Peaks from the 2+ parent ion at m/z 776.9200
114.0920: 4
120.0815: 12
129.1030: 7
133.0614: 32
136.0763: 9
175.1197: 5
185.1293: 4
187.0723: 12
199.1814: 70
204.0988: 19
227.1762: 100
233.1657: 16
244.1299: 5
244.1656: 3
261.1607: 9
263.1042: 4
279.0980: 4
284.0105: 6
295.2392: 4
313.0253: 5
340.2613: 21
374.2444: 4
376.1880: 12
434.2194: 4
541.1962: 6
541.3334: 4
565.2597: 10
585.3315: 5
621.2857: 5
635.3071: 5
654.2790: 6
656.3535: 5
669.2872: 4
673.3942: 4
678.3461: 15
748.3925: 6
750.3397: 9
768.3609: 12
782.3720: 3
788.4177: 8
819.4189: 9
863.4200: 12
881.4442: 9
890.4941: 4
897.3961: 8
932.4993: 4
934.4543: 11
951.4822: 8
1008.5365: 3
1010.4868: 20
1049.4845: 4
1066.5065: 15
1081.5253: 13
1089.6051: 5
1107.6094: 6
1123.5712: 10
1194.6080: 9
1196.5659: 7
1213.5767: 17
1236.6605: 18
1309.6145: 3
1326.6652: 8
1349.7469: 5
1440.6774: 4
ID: LLLFDYDKVELAN (99%)
Mods: none; Elemental formula: C73H113N15O22; Theoretical neutral mass: 1551.8185 Da; Share of listed intensity explained: 65%; Bond coverage: 11 of 12; From protein: Ubiquitin-like modifier-activating enzyme 5 (UBA5, Q9GZZ9); Organism: Homo sapiens; Observed mass: 1551.825 Da; Order not shown by the fragments: none
Marked peaks:
immonium F: 120.0815
y1: 133.0614
immonium Y: 136.0763
int LA: 185.1293
y2-NH3: 187.0723
a2: 199.1814
y2: 204.0988
b2: 227.1762
int LF-CO: 233.1657
int DK: 244.1299
int LF: 261.1607
int FD: 263.1042
int DY: 279.0980
b3: 340.2613
int LLF: 374.2444
int LFD: 376.1880
int FDYD: 541.1962
y6: 673.3942
y7: 788.4177
y8-NH3: 934.4543
y8: 951.4822
b8: 1008.5365
y9-NH3: 1049.4845
y9: 1066.5065
b9-H2O: 1089.6051
b9: 1107.6094
y10: 1213.5767
b10: 1236.6605
y11: 1326.6652
b11: 1349.7469

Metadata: This sample is of Homo sapiens origin. Fragmentation type: HCD.